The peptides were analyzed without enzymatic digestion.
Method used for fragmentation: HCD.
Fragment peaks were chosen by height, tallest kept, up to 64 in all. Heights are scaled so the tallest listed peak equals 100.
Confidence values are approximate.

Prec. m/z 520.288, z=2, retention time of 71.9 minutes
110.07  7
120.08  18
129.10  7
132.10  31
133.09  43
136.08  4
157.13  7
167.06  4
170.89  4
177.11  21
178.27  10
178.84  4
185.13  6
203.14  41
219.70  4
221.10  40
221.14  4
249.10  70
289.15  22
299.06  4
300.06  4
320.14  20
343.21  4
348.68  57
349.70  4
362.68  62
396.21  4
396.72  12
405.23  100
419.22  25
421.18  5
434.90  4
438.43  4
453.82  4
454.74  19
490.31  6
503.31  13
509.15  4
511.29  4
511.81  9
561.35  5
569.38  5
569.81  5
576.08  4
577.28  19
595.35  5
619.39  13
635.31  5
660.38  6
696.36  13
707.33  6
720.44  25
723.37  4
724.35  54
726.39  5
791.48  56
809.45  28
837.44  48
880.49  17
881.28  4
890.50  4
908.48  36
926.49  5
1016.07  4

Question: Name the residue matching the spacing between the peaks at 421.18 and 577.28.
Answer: Peak-to-peak difference 156.10; matches arginine (R), residue mass 156.10.

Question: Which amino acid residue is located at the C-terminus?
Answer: Leucine or isoleucine (L/I).

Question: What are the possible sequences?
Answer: {"(pyro)-QHATRFIAL": "confident, 99%"}

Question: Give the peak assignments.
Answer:
- y1, 132.10
- y2, 203.14
- y5, 619.39
- y6, 720.44
- y7, 791.48
- b2, 249.10
- b3, 320.14
- b4, 421.18
- b5, 577.28
- b5^2+, 289.15
- b6, 724.35
- b6^2+, 362.68
- b7, 837.44
- b7^2+, 419.22
- b8, 908.48
- b8^2+, 454.74
- y2-H2O, 185.13
- b6-NH3, 707.33
- a2, 221.10
- a6, 696.36
- a7, 809.45
- int TRF, 405.23
- imm H, 110.07
- imm F, 120.08

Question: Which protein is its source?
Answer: CWF19-like protein 1 (CWF19L1, Q69YN2), residues 218 to 226.

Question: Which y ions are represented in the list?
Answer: y1, y2, y5, y6 and y7.

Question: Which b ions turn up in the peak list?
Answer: b2, b3, b4, b5, b6, b7 and b8.